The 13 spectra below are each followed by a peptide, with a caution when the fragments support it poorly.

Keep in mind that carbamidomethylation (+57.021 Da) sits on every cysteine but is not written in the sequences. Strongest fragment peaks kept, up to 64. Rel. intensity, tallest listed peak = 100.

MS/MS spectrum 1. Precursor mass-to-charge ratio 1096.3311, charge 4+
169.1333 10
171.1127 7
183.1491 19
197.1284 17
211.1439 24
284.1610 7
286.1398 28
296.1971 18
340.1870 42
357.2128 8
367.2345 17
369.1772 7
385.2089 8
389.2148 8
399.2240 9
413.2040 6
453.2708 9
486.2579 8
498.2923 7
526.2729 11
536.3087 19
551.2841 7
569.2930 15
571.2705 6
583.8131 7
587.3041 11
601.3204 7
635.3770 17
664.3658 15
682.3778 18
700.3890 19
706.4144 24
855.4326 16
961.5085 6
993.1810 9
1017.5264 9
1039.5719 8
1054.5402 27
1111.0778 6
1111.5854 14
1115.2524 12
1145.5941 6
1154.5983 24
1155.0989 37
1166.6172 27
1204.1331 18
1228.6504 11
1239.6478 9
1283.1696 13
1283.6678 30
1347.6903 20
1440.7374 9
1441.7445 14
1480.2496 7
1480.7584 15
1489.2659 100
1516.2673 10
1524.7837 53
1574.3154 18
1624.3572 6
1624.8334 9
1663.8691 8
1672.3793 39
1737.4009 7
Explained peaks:
- internal PV-CO, 169.13
- b_2+, 171.11
- internal LP-CO, 183.15
- internal PV, 197.13
- internal LP, 211.14
- internal PSV, 284.16
- b_3+, 286.14
- internal PVV, 296.20
- internal PLE, 340.19
- a_4+, 357.21
- internal PVVA, 367.23
- b_4+, 385.21
- y_3+, 389.21
- internal PTIS, 399.22
- internal PSVE, 413.20
- internal LPLE, 453.27
- b_5+, 486.26
- y_4+, 526.27
- internal PLEPV, 536.31
- b_6-H2O+, 569.29
- internal PSVESA, 571.27
- y_10++, 583.81
- b_6+, 587.30
- internal PLEPVV, 635.38
- b_7-H2O+, 682.38
- b_7+, 700.39
- y_7+, 855.43
- y_17++, 961.51
- y_28+++, 993.18
- y_18-NH3++, 1017.53
- b_10+, 1039.57
- y_19++, 1054.54
- y_20++, 1111.08
- y_20++ 13C, 1111.59
- y_32+++, 1115.25
- y_21-H2O++, 1145.59
- y_21++, 1154.60
- y_21++ 13C, 1155.10
- y_10+, 1166.62
- y_22++, 1204.13
- y_23++, 1239.65
- y_24++, 1283.17
- y_24++ 13C, 1283.67
- y_25++, 1347.69
- y_27++, 1440.74
- y_28-H2O++, 1480.25
- y_28-NH3++, 1480.76
- y_28++, 1489.27
- y_29-NH3++, 1516.27
- y_29++, 1524.78
- y_30++, 1574.32
- y_32-NH3++, 1663.87
- y_32++, 1672.38
Suggested sequence: GLDVTTLPLEPVVAPSVESAVSLGESNN[+0.9840]RIGIPTISIEHNQK (0.55); else GLDVTTLPLEPVVAPSVESAVSLGESN[+0.9840]NRIGIPTISIEHNQK (0.45)
The fragments leave the site open.

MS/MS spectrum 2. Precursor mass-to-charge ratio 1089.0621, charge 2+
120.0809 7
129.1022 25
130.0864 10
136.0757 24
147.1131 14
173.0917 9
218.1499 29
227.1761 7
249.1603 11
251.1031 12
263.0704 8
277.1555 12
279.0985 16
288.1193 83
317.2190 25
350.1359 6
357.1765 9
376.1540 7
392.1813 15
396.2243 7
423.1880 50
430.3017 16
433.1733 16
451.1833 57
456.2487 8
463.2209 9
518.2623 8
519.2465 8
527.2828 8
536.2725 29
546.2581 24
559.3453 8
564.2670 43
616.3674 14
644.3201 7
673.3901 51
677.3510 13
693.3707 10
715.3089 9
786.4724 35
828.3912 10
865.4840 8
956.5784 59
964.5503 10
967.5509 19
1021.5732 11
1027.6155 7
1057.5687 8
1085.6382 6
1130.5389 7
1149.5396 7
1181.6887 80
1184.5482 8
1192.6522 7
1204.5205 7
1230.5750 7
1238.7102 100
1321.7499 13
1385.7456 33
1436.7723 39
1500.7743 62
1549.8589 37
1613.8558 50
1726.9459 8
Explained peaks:
- y_1-H2O+, 129.10
- y_1-NH3+, 130.09
- imm(Y), 136.08
- y_1+, 147.11
- b_2+, 173.09
- y_2+, 218.15
- internal II, 227.18
- internal YI-CO, 249.16
- internal DY-CO, 251.10
- internal DM[+15.9949], 263.07
- internal YI, 277.16
- internal DY, 279.10
- b_3+, 288.12
- y_3+, 317.22
- internal ADY, 350.14
- internal LGGE, 357.18
- internal IDM[+15.9949], 376.15
- internal DYI, 392.18
- internal PGAGI, 396.22
- a_4+, 423.19
- y_4+, 430.30
- b_4-H2O+, 433.17
- b_4+, 451.18
- internal ADYI, 463.22
- a_5+, 536.27
- b_5-H2O+, 546.26
- y_5+, 559.35
- b_5+, 564.27
- y_6+, 616.37
- y_7+, 673.39
- b_6+, 677.35
- y_15++, 693.37
- y_8+, 786.47
- y_10+, 956.58
- y_11+, 1027.62
- y_13+, 1181.69
- y_14+, 1238.71
- y_15-CH4SO+, 1321.75
- y_15+, 1385.75
- y_16-CH4SO+, 1436.77
- y_16+, 1500.77
- y_17-CH4SO+, 1549.86
- y_17+, 1613.86
- y_18+, 1726.95
Suggested sequence: TADYIIDM[+15.9949]GPGAGILGGEIVAK (0.99)
Mass error: +0.5 ppm

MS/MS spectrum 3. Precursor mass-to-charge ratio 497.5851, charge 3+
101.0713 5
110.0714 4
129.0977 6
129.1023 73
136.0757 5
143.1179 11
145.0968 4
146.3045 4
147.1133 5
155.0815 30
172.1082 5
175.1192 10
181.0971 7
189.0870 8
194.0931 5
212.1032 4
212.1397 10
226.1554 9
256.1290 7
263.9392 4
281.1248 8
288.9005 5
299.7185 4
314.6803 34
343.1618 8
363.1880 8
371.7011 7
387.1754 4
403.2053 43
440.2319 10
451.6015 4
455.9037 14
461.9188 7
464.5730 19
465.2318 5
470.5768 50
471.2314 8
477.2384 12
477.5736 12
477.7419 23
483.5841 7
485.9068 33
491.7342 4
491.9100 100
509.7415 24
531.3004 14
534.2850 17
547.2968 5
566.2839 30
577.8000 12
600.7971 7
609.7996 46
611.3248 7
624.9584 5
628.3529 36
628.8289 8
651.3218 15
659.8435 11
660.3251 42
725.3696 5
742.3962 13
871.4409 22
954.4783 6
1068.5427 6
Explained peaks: none
Suggested sequence: none found

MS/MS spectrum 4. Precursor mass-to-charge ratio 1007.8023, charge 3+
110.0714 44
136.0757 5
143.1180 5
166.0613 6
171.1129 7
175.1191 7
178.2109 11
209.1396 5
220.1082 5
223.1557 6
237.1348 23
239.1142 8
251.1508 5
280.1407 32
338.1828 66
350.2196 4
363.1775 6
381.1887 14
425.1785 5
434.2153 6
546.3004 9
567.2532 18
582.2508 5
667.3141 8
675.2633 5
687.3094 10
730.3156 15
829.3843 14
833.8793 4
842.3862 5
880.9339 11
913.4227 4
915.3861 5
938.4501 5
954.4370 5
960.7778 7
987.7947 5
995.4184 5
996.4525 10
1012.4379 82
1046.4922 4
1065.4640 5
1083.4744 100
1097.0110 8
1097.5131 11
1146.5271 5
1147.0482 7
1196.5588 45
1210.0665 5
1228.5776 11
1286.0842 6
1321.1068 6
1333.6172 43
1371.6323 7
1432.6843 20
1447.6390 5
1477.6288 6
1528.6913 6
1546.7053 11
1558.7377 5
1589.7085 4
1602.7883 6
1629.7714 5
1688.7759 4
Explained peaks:
- imm(H), 110.07
- imm(Y), 136.08
- internal GI-CO, 143.12
- internal GI, 171.11
- y_1+, 175.12
- internal VH-CO, 209.14
- internal VH, 237.13
- internal HT, 239.11
- a_2+, 251.15
- y_2+, 338.18
- internal IVH, 350.22
- internal HTAD, 425.18
- y_4+, 582.25
- y_11++, 667.31
- internal PFGEED, 675.26
- y_16++, 880.93
- y_7+, 915.39
- y_17++, 938.45
- y_8-NH3+, 995.42
- y_8+, 1012.44
- y_19++, 1046.49
- y_9-H2O+, 1065.46
- y_9+, 1083.47
- y_20++, 1097.01
- y_20++ 13C, 1097.51
- y_10+, 1196.56
- y_24++, 1321.11
- y_11+, 1333.62
- y_25++, 1371.63
- y_12+, 1432.68
- y_14+, 1602.79
Suggested sequence: [+42.0106]-VHTADYVTTDDGTGIVHIAPFGEEDYR via the M+1 peak (0.99)

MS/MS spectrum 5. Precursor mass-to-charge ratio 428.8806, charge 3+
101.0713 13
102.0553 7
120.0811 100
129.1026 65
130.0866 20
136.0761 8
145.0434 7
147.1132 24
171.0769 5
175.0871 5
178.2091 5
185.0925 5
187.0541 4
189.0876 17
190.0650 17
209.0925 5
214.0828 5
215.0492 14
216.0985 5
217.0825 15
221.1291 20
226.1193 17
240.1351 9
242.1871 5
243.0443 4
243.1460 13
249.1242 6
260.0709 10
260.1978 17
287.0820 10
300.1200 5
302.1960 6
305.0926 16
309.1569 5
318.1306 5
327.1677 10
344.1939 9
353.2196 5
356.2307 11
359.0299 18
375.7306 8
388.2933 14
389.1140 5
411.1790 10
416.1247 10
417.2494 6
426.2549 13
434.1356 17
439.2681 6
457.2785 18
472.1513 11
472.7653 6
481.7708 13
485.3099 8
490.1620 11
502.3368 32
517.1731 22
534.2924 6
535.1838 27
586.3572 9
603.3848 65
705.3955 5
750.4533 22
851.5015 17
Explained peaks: none
Suggested sequence: no confident match

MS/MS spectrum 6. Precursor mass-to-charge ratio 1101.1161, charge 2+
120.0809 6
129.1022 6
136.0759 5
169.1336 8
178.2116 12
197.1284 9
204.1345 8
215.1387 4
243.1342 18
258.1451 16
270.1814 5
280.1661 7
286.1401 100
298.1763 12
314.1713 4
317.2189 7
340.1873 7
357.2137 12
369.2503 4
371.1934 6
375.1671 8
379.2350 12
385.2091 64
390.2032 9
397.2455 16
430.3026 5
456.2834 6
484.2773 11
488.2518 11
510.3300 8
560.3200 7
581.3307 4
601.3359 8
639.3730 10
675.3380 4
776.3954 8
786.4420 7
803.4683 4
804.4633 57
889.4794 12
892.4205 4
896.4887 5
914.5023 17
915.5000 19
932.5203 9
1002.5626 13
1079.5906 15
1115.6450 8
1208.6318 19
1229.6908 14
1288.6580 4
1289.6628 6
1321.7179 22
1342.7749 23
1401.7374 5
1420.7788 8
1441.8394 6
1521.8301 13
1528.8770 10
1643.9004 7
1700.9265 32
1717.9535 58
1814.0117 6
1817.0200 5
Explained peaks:
- imm(F), 120.08
- y_1-H2O+, 129.10
- imm(Y), 136.08
- internal VP-CO, 169.13
- internal VP, 197.13
- y_2+, 204.13
- internal IE-CO, 215.14
- internal IE, 243.13
- a_3+, 258.15
- internal GIV, 270.18
- internal PVT-H2O, 280.17
- b_3+, 286.14
- internal PVT, 298.18
- y_3+, 317.22
- a_4+, 357.21
- internal GIVV, 369.25
- internal PNY, 375.17
- b_4+, 385.21
- internal IEF, 390.20
- internal VPVT, 397.25
- y_4+, 430.30
- a_5+, 456.28
- b_5+, 484.28
- internal PNYI, 488.25
- internal PVTVI, 510.33
- b_6+, 581.33
- internal PNYII, 601.34
- internal PVTVIE, 639.37
- y_7+, 804.46
- y_8-NH3+, 915.50
- y_8+, 932.52
- y_9+, 1079.59
- y_10+, 1208.63
- y_11+, 1321.72
- y_12+, 1420.78
- y_13+, 1521.83
- y_15-NH3+, 1700.93
- y_15+, 1717.95
- y_16+, 1817.02
Suggested sequence: N[+0.9840]GIVVPVTVIEFQPNYIIGK (0.99)
Mass error: +1.5 ppm

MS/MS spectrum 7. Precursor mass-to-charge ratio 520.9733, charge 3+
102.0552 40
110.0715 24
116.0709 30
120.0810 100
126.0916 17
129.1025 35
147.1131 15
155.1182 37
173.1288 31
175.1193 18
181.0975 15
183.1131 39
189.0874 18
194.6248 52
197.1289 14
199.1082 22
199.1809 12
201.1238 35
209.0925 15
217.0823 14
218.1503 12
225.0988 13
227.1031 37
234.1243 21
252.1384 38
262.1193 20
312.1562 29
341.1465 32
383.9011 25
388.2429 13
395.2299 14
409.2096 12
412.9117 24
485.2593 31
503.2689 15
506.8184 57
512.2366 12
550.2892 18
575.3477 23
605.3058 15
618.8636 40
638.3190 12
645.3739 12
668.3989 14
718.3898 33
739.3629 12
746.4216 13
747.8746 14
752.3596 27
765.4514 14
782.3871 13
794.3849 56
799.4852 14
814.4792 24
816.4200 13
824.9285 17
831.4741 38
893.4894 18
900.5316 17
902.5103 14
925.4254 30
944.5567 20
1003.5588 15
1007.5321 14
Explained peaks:
- imm(H), 110.07
- y_1+, 175.12
- y_3++, 194.62
- a_2+, 197.13
- y_4++, 252.14
- y_3+, 388.24
- y_11+++, 412.91
- y_4-H2O+, 485.26
- y_4+, 503.27
- y_9++, 506.82
- y_10++, 575.35
- b_6+, 605.31
- y_11++, 618.86
- y_12++, 668.40
- b_7+, 718.39
- b_8+, 831.47
- b_9+, 944.56
Suggested sequence: [-17.0265]-QIVSHGIIILN[+0.9840]GRR via the M+1 peak (0.99)

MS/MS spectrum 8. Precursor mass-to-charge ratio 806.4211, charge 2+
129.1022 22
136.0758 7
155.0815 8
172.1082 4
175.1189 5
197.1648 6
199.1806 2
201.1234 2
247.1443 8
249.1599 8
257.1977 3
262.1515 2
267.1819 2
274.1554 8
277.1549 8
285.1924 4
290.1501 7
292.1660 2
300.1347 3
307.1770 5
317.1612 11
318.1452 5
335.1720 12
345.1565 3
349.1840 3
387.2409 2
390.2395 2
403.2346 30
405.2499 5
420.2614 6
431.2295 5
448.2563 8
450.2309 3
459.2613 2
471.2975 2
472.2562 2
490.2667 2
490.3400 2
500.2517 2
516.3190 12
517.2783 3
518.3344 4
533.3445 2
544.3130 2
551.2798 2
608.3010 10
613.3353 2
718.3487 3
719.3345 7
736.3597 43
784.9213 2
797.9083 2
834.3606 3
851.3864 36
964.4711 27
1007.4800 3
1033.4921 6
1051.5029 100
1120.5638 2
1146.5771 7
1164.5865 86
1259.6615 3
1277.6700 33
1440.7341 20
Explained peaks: none
Suggested sequence: no confident match

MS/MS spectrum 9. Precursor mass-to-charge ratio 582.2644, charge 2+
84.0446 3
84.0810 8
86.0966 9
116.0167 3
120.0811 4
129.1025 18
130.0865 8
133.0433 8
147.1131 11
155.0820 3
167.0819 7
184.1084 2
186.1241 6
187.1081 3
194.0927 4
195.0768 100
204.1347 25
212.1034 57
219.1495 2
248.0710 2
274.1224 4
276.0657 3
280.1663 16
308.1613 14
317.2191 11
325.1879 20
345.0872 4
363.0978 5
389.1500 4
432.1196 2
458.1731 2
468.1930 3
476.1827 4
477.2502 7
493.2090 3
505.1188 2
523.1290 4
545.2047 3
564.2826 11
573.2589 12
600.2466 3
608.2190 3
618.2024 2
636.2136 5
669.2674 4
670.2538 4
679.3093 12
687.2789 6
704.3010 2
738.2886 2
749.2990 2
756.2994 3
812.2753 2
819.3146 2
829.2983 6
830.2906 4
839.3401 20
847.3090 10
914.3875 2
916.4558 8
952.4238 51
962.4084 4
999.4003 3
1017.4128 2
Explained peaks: none
Suggested sequence: no peptide assigned

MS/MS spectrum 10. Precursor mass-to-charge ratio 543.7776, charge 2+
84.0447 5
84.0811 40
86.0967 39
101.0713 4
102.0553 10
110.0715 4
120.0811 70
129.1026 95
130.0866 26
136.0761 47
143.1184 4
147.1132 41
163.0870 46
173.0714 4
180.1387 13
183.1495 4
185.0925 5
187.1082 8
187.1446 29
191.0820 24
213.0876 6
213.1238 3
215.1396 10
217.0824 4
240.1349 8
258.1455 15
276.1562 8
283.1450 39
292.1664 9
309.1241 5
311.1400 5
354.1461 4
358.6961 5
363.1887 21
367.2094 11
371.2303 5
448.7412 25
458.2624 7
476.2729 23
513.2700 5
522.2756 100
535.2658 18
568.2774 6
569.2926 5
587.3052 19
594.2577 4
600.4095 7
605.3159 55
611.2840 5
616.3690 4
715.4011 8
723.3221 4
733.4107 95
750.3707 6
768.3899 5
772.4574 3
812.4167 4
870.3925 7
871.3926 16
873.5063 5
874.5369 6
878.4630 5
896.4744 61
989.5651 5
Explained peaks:
- imm(E-H2O), 84.04
- imm(K-NH3), 84.08
- imm(L/I), 86.10
- imm(E), 102.06
- imm(F), 120.08
- y_1-H2O+, 129.10
- y_1-NH3+, 130.09
- imm(Y), 136.08
- y_1+, 147.11
- internal SE, 217.08
- y_2-H2O+, 258.15
- y_2+, 276.16
- internal YK, 292.17
- y_6-NH3++, 358.70
- y_3+, 363.19
- y_6++, 367.21
- internal KEL, 371.23
- y_7++, 448.74
- y_4-H2O+, 458.26
- y_4+, 476.27
- y_5-H2O+, 587.31
- y_5+, 605.32
- y_6-H2O+, 715.40
- y_6+, 733.41
- y_7-H2O+, 878.46
- y_7+, 896.47
Suggested sequence: [+42.0106]-FYKELSEK via the M+1 peak (0.90)

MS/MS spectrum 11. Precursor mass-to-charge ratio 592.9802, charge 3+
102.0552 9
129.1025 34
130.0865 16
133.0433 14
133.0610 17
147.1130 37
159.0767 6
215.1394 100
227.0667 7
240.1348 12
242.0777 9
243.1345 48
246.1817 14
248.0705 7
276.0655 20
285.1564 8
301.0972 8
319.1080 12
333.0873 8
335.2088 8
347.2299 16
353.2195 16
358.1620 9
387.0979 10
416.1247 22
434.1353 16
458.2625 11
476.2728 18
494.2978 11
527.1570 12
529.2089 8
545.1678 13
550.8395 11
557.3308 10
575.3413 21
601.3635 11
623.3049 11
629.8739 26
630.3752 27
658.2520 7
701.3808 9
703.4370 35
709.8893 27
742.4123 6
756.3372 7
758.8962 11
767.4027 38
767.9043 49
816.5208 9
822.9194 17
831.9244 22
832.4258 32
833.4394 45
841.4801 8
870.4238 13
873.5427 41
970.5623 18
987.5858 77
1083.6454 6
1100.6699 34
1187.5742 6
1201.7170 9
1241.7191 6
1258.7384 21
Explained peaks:
- imm(E), 102.06
- y_1-H2O+, 129.10
- y_1-NH3+, 130.09
- imm(C(cam)), 133.04
- y_1+, 147.11
- internal GT, 159.08
- a_2+, 215.14
- b_2+, 243.13
- y_2+, 246.18
- internal DC-CO, 248.07
- internal DC, 276.07
- internal ING, 285.16
- internal CGT-H2O, 301.10
- internal CGT, 319.11
- internal DCG, 333.09
- y_3+, 347.23
- b_3+, 358.16
- internal DCGT, 434.14
- y_4-H2O+, 458.26
- y_4+, 476.27
- y_9++, 494.30
- y_10++, 550.84
- y_5-H2O+, 557.33
- y_5+, 575.34
- y_11++, 601.36
- y_12++, 629.87
- y_12++ 13C, 630.38
- b_6-H2O+, 658.25
- y_13-NH3++, 701.38
- y_6+, 703.44
- y_13++, 709.89
- y_14-NH3++, 758.90
- y_14++, 767.40
- y_14++ 13C, 767.90
- y_7+, 816.52
- y_15-H2O++, 822.92
- y_15++, 831.92
- y_15++ 13C, 832.43
- y_8+, 873.54
- y_9-NH3+, 970.56
- y_9+, 987.59
- y_10-NH3+, 1083.65
- y_10+, 1100.67
- y_11+, 1201.72
- y_12-NH3+, 1241.72
- y_12+, 1258.74
Suggested sequence: IEDCGTINGIKVETVK via the M+1 peak (0.99)

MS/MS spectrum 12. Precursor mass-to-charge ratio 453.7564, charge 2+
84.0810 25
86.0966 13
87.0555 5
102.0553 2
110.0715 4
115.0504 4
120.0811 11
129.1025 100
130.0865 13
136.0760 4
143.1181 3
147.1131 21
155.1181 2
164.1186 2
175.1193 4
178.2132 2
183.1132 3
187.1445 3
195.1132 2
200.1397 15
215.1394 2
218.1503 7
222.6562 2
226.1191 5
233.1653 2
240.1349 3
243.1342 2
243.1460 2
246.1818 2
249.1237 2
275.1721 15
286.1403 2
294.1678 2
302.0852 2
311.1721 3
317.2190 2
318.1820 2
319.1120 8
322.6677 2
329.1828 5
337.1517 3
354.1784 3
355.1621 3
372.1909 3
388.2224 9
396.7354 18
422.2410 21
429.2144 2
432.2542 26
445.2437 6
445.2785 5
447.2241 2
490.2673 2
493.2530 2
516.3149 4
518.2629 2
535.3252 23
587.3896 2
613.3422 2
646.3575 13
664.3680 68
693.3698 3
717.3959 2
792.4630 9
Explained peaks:
- imm(K-NH3), 84.08
- imm(L/I), 86.10
- imm(E), 102.06
- imm(F), 120.08
- y_1-H2O+, 129.10
- y_1-NH3+, 130.09
- y_1+, 147.11
- y_2-H2O+, 200.14
- internal EL-CO, 215.14
- y_2+, 218.15
- internal EL, 243.13
- y_3+, 275.17
- internal LFG, 318.18
- y_7-NH3++, 388.22
- y_7++, 396.74
- y_4+, 422.24
- internal ELFG, 447.22
- y_5+, 535.33
- b_5-H2O+, 613.34
- y_6-H2O+, 646.36
- y_6+, 664.37
- y_7+, 792.46
Suggested sequence: [+42.0106]-AKELFGAK via the M+1 peak (0.90)

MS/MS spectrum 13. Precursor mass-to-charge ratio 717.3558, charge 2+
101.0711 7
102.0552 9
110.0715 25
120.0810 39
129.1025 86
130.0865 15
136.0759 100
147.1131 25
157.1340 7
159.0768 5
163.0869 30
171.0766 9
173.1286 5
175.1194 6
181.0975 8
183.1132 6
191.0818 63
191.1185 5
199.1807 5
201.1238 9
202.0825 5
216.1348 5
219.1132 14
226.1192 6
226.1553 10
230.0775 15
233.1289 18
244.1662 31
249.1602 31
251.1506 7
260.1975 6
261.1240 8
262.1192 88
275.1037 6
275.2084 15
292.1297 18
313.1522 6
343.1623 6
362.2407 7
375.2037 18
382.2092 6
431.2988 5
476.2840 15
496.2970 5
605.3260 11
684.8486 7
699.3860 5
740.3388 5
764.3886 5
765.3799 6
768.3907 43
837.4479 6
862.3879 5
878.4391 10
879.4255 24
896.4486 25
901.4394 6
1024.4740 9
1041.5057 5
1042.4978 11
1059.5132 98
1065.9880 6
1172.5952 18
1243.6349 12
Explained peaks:
- imm(Q), 101.07
- imm(E), 102.06
- imm(F), 120.08
- y_1-H2O+, 129.10
- y_1-NH3+, 130.09
- imm(Y), 136.08
- y_1+, 147.11
- internal NS, 202.08
- internal SK, 216.13
- a_2+, 233.13
- b_2+, 261.12
- y_2+, 275.21
- internal YQ, 292.13
- y_3+, 362.24
- y_4+, 476.28
- y_5+, 605.33
- y_6+, 768.39
- y_7-H2O+, 878.44
- y_7-NH3+, 879.43
- y_7+, 896.45
- y_8-H2O+, 1041.51
- y_8-H2O+ 13C, 1042.50
- y_8+, 1059.51
- y_9+, 1172.60
- y_10+, 1243.63
Suggested sequence: [+42.0106]-FAIYQYENSKK via the M+1 peak (0.99)

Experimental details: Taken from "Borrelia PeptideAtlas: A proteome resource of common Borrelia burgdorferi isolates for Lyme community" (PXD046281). This one is from Borreliella burgdorferi.